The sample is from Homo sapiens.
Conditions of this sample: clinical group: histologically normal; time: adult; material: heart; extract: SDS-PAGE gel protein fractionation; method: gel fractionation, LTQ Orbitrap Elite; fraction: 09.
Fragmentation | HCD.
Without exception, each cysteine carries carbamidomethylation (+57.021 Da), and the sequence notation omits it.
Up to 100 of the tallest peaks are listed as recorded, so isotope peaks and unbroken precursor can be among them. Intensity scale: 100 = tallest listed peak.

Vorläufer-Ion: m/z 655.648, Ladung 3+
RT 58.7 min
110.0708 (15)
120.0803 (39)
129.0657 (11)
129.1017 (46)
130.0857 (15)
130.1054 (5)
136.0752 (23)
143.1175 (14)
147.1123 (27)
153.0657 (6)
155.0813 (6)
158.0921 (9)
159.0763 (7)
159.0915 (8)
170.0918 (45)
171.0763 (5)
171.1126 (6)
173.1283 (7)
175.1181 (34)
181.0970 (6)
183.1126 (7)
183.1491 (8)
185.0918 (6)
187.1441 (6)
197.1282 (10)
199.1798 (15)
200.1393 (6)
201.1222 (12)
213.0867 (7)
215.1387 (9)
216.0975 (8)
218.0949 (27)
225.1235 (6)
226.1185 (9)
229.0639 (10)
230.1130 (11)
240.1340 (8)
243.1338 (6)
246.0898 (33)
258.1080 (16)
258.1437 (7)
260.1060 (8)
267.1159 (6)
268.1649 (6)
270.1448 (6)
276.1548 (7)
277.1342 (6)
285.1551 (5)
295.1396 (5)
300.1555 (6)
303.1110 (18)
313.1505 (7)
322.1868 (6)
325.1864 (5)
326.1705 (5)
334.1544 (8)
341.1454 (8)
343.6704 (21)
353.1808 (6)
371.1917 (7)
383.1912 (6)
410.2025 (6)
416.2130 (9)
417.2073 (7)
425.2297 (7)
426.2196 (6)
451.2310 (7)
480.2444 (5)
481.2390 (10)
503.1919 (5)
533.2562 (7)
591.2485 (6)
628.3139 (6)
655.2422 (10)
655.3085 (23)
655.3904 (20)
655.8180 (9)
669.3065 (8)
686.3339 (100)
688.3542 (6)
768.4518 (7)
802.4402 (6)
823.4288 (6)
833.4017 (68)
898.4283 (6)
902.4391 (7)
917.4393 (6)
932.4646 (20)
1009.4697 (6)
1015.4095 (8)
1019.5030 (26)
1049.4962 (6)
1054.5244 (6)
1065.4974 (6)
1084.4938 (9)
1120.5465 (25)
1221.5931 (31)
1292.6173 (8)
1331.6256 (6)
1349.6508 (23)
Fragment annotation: immonium H at 110.0708; immonium F at 120.0803; internal-GA at 129.0657; immonium Y at 136.0752; internal-IG-CO at 143.1175; y1-NH3 at 158.0921; internal-IG at 171.1126; y1 at 175.1181; internal-EI-CO at 215.1387; a2 at 218.0949; internal-EI-H2O at 225.1235; b2-NH3 at 229.0639; internal-GAT at 230.1130; internal-EI at 243.1338; b2 at 246.0898; internal-GAE at 258.1080; internal-MGA at 260.1060; internal-EIG at 300.1555; b3 at 303.1110; y5(2+) at 343.6704; internal-GAEI at 371.1917; y6(2+) at 417.2073; y3 at 426.2196; b5 at 503.1919; y5-NH3 at 669.3065; y5 at 686.3339; y6 at 833.4017; y17-NH3(2+) at 917.4393; y7 at 932.4646; y8 at 1019.5030; y9 at 1120.5465; y10 at 1221.5931; y12 at 1349.6508
Candidates, best first:
#1 NMGAEIGATTSVFPYNHR | 99%
Calculated mass: 1963.9210 Da
Bonds covered: 12 of 17
Protein's organism: Homo sapiens
Observed mass: 1963.922 Da
Residues the ladder does not order: N1-M2, A4-E5, G7-A8, P14-Y15, N16-H17